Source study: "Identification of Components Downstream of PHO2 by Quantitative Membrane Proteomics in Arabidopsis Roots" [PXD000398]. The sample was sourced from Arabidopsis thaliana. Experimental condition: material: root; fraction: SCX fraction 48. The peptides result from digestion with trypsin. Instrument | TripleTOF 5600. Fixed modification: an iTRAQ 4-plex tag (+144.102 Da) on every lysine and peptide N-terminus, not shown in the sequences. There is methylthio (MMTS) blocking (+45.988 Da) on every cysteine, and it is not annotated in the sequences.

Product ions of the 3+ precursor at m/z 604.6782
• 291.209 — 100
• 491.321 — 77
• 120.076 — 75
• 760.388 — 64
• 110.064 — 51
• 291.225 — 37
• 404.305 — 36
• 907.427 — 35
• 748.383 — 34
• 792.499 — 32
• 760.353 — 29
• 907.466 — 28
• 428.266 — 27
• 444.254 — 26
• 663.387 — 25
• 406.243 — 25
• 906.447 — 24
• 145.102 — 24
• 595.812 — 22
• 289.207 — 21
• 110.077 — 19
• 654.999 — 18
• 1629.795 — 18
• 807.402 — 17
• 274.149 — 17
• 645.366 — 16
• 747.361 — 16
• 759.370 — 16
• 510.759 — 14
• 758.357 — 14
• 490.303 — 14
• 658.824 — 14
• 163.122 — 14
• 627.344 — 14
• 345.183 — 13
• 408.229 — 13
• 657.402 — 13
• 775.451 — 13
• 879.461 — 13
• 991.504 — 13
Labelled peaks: 120.076 [F immonium]; 291.209 [y1]; 491.321 [y3]; 510.759 [b7^2]; 760.353 [b5]; 775.451 [y6-NH3]; 792.499 [y6]; 907.427 [b6]
Rank 1: HSLYDFLSTLSIK
Probability correct: 0.99
Chemical formula: C79[13C]6H134N18[15N]2O23; Monoisotopic mass: 1811.0073 Da; Mass error: +3.0 ppm; Explained intensity: 34%; Backbone bonds with an ion: 5 of 12; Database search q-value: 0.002